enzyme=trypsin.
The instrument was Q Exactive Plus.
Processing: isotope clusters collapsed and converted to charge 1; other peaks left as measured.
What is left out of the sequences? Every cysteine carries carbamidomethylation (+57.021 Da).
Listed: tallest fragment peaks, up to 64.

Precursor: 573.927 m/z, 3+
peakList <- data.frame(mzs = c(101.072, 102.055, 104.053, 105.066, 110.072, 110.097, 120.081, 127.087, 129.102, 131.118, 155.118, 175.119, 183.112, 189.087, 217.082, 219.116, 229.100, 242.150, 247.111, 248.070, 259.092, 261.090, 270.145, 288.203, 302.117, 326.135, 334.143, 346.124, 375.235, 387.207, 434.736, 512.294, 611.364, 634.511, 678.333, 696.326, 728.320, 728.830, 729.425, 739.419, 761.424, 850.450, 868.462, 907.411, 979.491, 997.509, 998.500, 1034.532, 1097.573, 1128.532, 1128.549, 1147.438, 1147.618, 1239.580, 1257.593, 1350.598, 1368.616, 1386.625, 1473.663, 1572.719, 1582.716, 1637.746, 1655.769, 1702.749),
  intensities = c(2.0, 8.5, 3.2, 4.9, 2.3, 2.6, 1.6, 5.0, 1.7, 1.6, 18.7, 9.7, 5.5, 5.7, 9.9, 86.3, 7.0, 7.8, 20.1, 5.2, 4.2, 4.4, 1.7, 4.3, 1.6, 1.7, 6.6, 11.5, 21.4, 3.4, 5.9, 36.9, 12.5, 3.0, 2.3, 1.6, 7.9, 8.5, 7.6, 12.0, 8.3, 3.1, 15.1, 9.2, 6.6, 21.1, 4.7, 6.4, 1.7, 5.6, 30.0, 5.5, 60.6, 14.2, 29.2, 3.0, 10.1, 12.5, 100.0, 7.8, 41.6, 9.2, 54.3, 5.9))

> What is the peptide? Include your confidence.
M[Oxidation]VSEEMEEQVHSIR (confidence 99%)

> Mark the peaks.
175.119 y1 +R; 288.203 y2 +I; 375.235 y3 +S; 512.294 y4 +H; 611.364 y5 +V; 739.419 y6 +Q; 868.462 y7 +E; 434.736 y7²⁺; 997.509 y8 +E; 1128.549 y9 +M; 1257.593 y10 +E; 1386.625 y11 +E; 1473.663 y12 +S; 1572.719 y13 +V; 247.111 b2 +M[Oxidation]V; 334.143 b3 +S; 850.450 y7-H2O; 979.491 y8-H2O; 1239.580 y10-H2O; 1368.616 y11-H2O; 728.320 y12-H2O²⁺; 728.830 y12-NH3²⁺; 183.112 b2-CH4SO; 229.100 b2-H2O; 270.145 b3-CH4SO; 219.116 a2; 189.087 internal SE-CO; 217.082 internal SE; 259.092 internal EE; 261.090 internal EM; 346.124 internal SEE; 101.072 Imm-Q; 102.055 Imm-E; 104.053 Imm-M; 110.072 Imm-H